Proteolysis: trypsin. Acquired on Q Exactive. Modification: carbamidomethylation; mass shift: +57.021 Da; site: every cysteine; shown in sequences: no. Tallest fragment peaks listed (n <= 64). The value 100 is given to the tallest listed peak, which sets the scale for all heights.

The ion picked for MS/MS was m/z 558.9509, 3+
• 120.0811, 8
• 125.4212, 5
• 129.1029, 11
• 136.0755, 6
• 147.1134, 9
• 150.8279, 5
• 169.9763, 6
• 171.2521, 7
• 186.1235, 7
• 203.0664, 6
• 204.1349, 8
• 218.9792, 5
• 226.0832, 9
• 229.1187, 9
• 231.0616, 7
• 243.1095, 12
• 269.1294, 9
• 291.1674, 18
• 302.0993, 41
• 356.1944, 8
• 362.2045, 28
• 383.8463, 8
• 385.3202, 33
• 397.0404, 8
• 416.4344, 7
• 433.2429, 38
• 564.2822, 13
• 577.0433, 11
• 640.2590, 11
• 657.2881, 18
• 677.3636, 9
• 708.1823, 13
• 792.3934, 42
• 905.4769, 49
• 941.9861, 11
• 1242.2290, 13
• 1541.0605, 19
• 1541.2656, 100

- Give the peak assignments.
  147.1134 y1+ +K, 204.1349 y2+ +G, 291.1674 y3+ +S, 362.2045 y4+ +A, 433.2429 y5+ +A, 564.2822 y6+ +M, 677.3636 y7+ +L, 792.3934 y8+ +D, 905.4769 y9+ +I, 231.0616 b2+ +DD, 302.0993 b3+ +A, 657.2881 b6+ +LNQ, 129.1029 y1-H2O+, 186.1235 y2-H2O+, 640.2590 b6-NH3+, 203.0664 a2+, 229.1187 int(ID), 243.1095 int(NQ), 356.1944 int(LNQ)

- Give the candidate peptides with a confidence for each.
  DDALNQIIDLMAASGK (prob. 99%)

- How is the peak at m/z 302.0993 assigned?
  m/z 302.0993 is due to b3+, that is, the first 3 residues (DDA), charge 1+.

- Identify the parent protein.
  PTS fructose transporter subunit IIC (fruA, A0A0B7GV04, Treponema phagedenis), residues 22 to 37.

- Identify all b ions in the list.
  b2, b3 and b6.

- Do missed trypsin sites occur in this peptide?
  It has none.